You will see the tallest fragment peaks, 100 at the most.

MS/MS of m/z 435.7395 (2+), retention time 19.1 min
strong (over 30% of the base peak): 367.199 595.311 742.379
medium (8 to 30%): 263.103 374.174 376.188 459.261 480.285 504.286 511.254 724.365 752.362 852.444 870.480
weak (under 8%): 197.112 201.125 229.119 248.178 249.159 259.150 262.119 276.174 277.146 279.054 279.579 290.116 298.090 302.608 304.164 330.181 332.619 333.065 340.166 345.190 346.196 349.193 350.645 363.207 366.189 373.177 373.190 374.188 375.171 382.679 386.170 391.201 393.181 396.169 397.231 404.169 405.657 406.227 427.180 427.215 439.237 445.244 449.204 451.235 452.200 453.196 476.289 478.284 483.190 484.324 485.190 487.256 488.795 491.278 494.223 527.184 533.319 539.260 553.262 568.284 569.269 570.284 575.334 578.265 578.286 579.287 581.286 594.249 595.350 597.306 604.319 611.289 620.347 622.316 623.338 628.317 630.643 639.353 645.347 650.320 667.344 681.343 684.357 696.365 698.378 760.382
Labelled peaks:
* 201.125 = internal DL-CO
* 229.119 = internal DL
* 248.178 = a2
* 263.103 = internal FD
* 276.174 = b2
* 363.207 = a3
* 367.199 = y3
* 373.190 = b3-H2O
* 374.174 = b3-NH3
* 376.188 = internal FDL
* 391.201 = b3
* 449.204 = internal DLYG
* 476.289 = a4
* 480.285 = y4
* 487.256 = b4-NH3
* 504.286 = b4
* 578.286 = y5-NH3
* 595.311 = y5
* 639.353 = a5
* 650.320 = b5-NH3
* 667.344 = b5
* 724.365 = b6
* 742.379 = y6
* 870.480 = precursor
Top hit: KFDLYGK
P(correct): 99%
Modified residues: none
Molecular formula: C42H63N9O11
Calculated mass: 869.4647 Da
Explained intensity: 62%
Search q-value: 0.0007
Precursor neutral mass: 869.464 Da
Order taken from the database: none

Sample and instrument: This sample is of Adineta vaga origin. Digestion protease: trypsin. Instrument | timsTOF Pro.